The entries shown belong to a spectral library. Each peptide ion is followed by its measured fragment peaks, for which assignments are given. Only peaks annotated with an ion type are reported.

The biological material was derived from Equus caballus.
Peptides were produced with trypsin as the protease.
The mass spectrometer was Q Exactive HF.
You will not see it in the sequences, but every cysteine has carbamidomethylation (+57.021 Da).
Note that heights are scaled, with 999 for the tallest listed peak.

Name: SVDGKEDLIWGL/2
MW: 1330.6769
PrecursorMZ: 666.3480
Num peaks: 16
132.102 70 y1
159.092 999 W immonium
159.113 384 a2
187.108 125 b2
189.123 106 y2
244.109 131 internal WG
272.177 20 internal IW-CO
300.172 23 internal IW
375.203 55 y3
430.193 55 internal DGKE
598.284 19 b6-H2O
616.291 21 b6
731.320 84 b7
844.406 97 b8
939.476 23 b9-H2O
957.483 76 b9
Est. probability: 99%

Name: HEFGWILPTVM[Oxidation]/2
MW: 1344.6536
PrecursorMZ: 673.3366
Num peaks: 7
166.053 999 y1
201.124 105 y2-CH4SO
265.121 473 y2
267.109 311 b2
463.222 120 y4
770.360 258 b6
883.451 104 b7
Est. probability: 99%